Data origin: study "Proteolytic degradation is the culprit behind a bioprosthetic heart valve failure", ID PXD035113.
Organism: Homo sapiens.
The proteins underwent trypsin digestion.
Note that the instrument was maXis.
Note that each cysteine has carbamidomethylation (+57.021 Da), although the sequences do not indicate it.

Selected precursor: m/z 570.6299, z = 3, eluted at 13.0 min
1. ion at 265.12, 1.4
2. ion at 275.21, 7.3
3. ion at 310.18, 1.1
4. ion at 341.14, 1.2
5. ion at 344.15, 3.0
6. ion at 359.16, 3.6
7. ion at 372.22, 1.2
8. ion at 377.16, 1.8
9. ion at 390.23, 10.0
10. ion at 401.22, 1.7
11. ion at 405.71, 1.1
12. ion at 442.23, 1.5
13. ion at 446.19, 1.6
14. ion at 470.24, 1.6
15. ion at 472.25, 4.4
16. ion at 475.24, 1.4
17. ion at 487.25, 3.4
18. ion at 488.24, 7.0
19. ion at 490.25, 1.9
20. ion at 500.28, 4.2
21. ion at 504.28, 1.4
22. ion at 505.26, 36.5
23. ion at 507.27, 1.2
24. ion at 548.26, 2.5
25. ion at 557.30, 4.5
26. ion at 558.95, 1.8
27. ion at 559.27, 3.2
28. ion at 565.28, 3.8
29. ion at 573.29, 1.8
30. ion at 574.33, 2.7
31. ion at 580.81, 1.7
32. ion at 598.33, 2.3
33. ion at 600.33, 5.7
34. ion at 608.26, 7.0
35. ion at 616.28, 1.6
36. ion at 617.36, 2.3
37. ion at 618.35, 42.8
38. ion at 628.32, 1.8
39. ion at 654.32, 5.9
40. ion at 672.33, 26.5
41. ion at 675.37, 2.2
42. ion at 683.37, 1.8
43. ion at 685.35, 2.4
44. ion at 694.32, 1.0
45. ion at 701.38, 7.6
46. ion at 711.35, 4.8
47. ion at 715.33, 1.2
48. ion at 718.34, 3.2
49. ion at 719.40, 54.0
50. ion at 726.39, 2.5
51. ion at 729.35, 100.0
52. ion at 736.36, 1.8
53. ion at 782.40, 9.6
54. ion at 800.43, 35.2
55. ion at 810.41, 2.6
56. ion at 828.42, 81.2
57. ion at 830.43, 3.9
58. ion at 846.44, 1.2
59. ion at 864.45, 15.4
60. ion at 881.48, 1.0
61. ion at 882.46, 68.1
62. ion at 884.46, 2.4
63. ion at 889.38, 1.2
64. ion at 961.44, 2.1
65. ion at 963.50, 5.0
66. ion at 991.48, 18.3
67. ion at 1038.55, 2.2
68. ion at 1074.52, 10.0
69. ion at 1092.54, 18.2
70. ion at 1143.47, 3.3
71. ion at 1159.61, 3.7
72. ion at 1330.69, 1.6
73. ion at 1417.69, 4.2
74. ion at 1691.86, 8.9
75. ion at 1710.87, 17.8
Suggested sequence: LRTEGDGVYTLN(+0.98)DKK
Conf.: very high, 98%
Modifications: deamidation on N12
Formula: C73H120N20O27
Monoisotopic mass: 1708.8632 Da
Mass error: +2.7 ppm
Labelled peaks: [(729.35, "b7"), (828.42, "b8"), (882.46, "y7"), (719.40, "y6"), (618.35, "y5"), (505.26, "y4"), (800.43, "a8"), (672.33, "b6"), (991.48, "b9"), (1092.54, "b10"), (864.45, "y7-H2O"), (390.23, "y3"), (1074.52, "b10-H2O"), (275.21, "y2"), (654.32, "b6-H2O"), (600.33, "y5-H2O"), (711.35, "b7-H2O"), (557.30, "b5"), (500.28, "b4"), (359.16, "N(+0.98)DK internal"), (487.25, "y4-H2O"), (718.34, "b13 2+"), (344.15, "LN(+0.98)D internal"), (810.41, "b8-H2O"), (1038.55, "y9"), (265.12, "YT internal"), (372.22, "y3-H2O"), (405.71, "b8-H2O 2+")]